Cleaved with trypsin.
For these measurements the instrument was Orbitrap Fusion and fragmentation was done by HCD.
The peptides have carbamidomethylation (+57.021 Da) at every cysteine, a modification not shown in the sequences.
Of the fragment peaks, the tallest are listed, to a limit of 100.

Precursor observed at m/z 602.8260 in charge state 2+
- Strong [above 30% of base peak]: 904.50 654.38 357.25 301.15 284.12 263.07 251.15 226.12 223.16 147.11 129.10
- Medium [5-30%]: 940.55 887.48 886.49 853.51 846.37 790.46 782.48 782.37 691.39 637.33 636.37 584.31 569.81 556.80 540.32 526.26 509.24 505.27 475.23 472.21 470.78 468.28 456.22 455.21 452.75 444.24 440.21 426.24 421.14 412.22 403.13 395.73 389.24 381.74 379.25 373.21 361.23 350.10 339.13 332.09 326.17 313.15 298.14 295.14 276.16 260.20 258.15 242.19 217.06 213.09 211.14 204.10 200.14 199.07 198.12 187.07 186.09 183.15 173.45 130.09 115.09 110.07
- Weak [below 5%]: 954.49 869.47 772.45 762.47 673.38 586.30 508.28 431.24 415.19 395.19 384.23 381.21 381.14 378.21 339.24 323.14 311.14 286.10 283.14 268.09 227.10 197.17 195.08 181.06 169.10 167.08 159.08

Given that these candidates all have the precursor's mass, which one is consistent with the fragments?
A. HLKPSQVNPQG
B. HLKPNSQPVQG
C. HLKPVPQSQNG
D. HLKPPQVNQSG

HLKPSQVNPQG, option A.

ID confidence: firm, 99%
Assigned peaks:
mz,ion
110.07,immonium H
186.09,y2-H2O
187.07,y2-NH3
204.10,y2
223.16,a2
251.15,b2
283.14,y3-H2O
284.12,y3-NH3
295.14,internal PSQ-H2O
301.15,y3
313.15,internal PSQ
339.24,internal LKP
361.23,b3-H2O
379.25,b3
395.73,b7++
412.22,internal PSQV
415.19,y4
444.24,b8-NH3++
452.75,b8++
526.26,internal PSQVN
556.80,b10-NH3++
673.38,b6-H2O
691.39,b6
762.47,a7
772.45,b7-H2O
790.46,b7
886.49,b8-H2O
887.48,b8-NH3
904.50,b8
954.49,y9